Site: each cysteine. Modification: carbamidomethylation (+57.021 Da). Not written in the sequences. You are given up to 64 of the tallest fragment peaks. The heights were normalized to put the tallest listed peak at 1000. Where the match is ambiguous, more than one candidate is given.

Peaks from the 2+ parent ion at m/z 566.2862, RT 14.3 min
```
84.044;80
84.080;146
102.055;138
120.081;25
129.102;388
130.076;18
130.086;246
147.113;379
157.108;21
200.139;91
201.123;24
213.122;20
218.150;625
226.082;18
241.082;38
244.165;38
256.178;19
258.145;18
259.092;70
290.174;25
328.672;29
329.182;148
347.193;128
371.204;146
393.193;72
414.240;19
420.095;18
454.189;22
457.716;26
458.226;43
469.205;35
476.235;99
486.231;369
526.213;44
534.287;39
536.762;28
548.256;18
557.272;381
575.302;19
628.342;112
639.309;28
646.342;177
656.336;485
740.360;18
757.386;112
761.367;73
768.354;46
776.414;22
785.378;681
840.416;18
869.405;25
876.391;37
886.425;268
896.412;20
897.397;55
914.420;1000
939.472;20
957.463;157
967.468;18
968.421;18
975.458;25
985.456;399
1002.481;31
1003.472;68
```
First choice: RVDDAVEEAK [0.99]
Mods: none | Monoisotopic mass: 1130.5568 Da | Precursor mass error: +1.0 ppm | Cleavages seen: 9 of 9 | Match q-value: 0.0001 | Source protein: GPI inositol-deacylase (KIW84_050019, A0A9D4WHG6) | Protein positions: 103-112 | Taxon: Pisum sativum
Fragment matches: 84.044 = imm. E-H2O, 84.080 = imm. K-NH3, 102.055 = imm. E, 129.102 = y1-H2O, 130.086 = y1-NH3, 147.113 = y1, 200.139 = y2-H2O, 201.123 = y2-NH3, 218.150 = y2, 241.082 = internal-EE-H2O, 256.178 = b2, 259.092 = internal-EE, 328.672 = b6 2+, 329.182 = y3-H2O, 347.193 = y3, 371.204 = b3, 393.193 = b7 2+, 457.716 = b8 2+, 458.226 = y4-H2O, 469.205 = b4-NH3, 476.235 = y4, 486.231 = b4, 557.272 = b5, 575.302 = y5, 628.342 = a6, 639.309 = b6-NH3, 646.342 = y6, 656.336 = b6, 757.386 = a7, 761.367 = y7, 768.354 = b7-NH3, 785.378 = b7, 876.391 = y8, 886.425 = a8, 896.412 = b8-H2O, 897.397 = b8-NH3, 914.420 = b8, 957.463 = a9, 975.458 = y9, 985.456 = b9

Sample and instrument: The sample was sourced from Lathyrus oleraceus. The sample: material: chloroplast membrane fraction; extract: sucrose gradient membrane fraction, in-gel tryptic digest. Peptides were generated by digestion with trypsin. MS/MS acquired on Orbitrap Eclipse.